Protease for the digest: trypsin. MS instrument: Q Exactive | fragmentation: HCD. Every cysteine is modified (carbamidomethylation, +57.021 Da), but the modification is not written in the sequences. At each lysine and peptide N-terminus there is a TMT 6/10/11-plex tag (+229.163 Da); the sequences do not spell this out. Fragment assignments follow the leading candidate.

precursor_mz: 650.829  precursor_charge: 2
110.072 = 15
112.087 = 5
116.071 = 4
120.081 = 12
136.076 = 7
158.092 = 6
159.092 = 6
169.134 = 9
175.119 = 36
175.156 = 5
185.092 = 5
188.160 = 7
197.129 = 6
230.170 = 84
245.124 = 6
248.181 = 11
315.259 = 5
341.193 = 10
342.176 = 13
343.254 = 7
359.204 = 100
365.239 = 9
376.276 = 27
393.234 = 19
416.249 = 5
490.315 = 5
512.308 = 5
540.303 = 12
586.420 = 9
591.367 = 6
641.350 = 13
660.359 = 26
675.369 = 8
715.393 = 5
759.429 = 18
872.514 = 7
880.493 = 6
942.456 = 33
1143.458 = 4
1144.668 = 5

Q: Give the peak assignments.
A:
175.119 y1 +R
359.204 y3 +PS
393.234 b1 +Y
540.303 b2 +F
641.350 b3 +T
942.456 b5 +WD
158.092 y1-NH3
245.124 y2-NH3
341.193 y3-H2O
342.176 y3-NH3
365.239 a1
512.308 a2
185.092 PS internal
112.087 R-NH3 immonium
120.081 F immonium
136.076 Y immonium
159.092 W immonium
230.170 tag ion

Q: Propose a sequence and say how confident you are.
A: YFTWDPSR [firm]